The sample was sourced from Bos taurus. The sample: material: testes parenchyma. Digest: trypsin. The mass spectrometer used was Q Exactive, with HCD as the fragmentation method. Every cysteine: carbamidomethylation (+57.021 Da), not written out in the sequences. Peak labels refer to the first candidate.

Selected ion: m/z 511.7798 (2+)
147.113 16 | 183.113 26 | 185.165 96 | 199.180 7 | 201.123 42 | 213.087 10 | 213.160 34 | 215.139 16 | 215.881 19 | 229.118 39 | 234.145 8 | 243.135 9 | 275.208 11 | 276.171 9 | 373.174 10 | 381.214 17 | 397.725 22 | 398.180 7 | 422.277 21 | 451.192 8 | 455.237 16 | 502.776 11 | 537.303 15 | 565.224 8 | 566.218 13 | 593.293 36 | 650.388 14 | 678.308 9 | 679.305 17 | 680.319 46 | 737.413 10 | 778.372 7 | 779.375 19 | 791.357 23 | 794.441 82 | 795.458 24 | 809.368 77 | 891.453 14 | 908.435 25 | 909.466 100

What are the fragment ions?
147.113 y(1)+ +K | 275.208 y(2)+ +K | 422.277 y(3)+ +F | 537.303 y(4)+ +D | 650.388 y(5)+ +L | 737.413 y(6)+ +S | 794.441 y(7)+ +G | 397.725 y(7)++ | 909.466 y(8)+ +D | 455.237 y(8)++ | 229.118 b(2)+ +LD | 373.174 b(4)+ +GS | 891.453 y(8)-H2O+ | 201.123 a(2)+ | 502.776 parent-H2O++ | 276.171 int(FK)

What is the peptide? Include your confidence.
1. LDGSLDFKK, 99%

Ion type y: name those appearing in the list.
y1, y2, y3, y4, y5, y6, y7 and y8.

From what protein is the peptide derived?
Fibrinogen gamma-B chain (FGG, P12799), residues 221 to 229.